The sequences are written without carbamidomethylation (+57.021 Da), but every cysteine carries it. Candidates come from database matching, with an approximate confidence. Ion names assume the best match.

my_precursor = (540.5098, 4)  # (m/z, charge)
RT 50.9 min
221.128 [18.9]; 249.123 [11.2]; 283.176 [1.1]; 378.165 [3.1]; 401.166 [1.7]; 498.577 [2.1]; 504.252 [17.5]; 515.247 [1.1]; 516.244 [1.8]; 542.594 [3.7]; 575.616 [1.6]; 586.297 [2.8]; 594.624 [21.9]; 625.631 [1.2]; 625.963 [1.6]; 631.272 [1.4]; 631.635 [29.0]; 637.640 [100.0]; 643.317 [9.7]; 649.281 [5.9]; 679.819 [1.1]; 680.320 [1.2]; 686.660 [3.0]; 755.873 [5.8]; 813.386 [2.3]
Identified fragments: 637.640 [y16^3], 594.624 [y15^3], 221.128 [a2], 504.252 [y12^3], 249.123 [b2], 643.317 [y10^2], 649.281 [b6], 755.873 [y12^2], 542.594 [y13^3], 378.165 [b3], 686.660 [y17^3], 586.297 [y9^2], 813.386 [y13^2], 516.244 [b5-H2O], 401.166 [internal EGVD], 575.616 [y14^3], 631.272 [b6-H2O], 515.247 [y17^4], 283.176 [y4^2]
Possible peptides:
* TFEGVDPQNTSM(ox)RDVYRK | 99%
PTMs: oxidation on M12
Theoretical neutral mass: 2158.0113 Da
Error: -0.6 ppm
Explained intensity: 86%
Bonds covered: 9 of 17
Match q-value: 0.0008
Species: Mus musculus
Order taken from the database: P7-Q8, T10-D14, V15-K18

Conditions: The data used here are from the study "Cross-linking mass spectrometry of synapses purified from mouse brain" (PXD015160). In terms of species, the sample is from Mus musculus. Recorded for this sample: material: hippocampal synaptosomes; treatment: DSSO cross-linking. The protease here was trypsin. Peptides were fragmented with CID and the spectra were recorded on LTQ Orbitrap.